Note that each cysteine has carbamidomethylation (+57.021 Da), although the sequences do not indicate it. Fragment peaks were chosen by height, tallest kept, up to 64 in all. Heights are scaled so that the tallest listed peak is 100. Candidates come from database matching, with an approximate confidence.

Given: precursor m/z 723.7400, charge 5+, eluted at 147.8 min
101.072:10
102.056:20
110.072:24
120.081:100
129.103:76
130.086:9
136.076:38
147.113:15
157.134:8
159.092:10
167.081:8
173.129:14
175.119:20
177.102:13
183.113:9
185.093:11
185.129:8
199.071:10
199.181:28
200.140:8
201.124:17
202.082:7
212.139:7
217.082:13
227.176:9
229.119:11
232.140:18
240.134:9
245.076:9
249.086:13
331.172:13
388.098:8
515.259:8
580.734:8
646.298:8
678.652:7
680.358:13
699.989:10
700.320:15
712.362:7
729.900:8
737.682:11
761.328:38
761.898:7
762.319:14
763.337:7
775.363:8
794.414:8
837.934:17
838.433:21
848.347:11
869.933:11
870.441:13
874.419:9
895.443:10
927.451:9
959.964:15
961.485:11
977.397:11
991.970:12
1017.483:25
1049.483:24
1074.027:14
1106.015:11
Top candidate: SSRPSMDSEGGSLLLDEDSEVFKM[+15.9949]LQENREGR 99%
PTMs: oxidation on M24
Formula: C147H240N44O58S2
Precursor error: +0.3 ppm
Protein: PDZ and LIM domain protein 2 (PDLIM2, Q96JY6)
Taxon: Homo sapiens
Neutral mass: 3613.664 Da
Assigned peaks:
101.072:10 <imm. Q>
102.056:20 <imm. E>
110.072:24 <?>
120.081:100 <imm. F>
129.103:76 <?>
130.086:9 <?>
136.076:38 <?>
147.113:15 <?>
157.134:8 <?>
159.092:10 <?>
167.081:8 <?>
173.129:14 <?>
175.119:20 <y1>
177.102:13 <?>
183.113:9 <?>
185.093:11 <?>
185.129:8 <?>
199.071:10 <?>
199.181:28 <?>
200.140:8 <?>
201.124:17 <?>
202.082:7 <int(GGS)>
212.139:7 <?>
217.082:13 <?>
227.176:9 <?>
229.119:11 <?>
232.140:18 <y2>
240.134:9 <?>
245.076:9 <?>
249.086:13 <?>
331.172:13 <b3>
388.098:8 <?>
515.259:8 <b5>
580.734:8 <b12-H2O^2>
646.298:8 <b6>
678.652:7 <?>
680.358:13 <y11-CH4SO^2>
699.989:10 <y17^3>
700.320:15 <y17^3 isotope>
712.362:7 <y11^2>
729.900:8 <y12-CH4SO^2>
737.682:11 <y18^3>
761.328:38 <b7>
761.898:7 <y12^2>
762.319:14 <?>
763.337:7 <?>
775.363:8 <?>
794.414:8 <?>
837.934:17 <y14-CH4SO^2>
838.433:21 <y14-CH4SO^2 isotope>
848.347:11 <b8>
869.933:11 <y14^2>
870.441:13 <y14^2 isotope>
874.419:9 <?>
895.443:10 <y15-CH4SO^2>
927.451:9 <y15^2>
959.964:15 <y16-CH4SO^2>
961.485:11 <?>
977.397:11 <b9>
991.970:12 <y16^2>
1017.483:25 <y17-CH4SO^2>
1049.483:24 <y17^2>
1074.027:14 <y18-CH4SO^2>
1106.015:11 <y18^2>

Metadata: The sample originates from Homo sapiens. Proteolysis: trypsin. The experiment used HCD for fragmentation.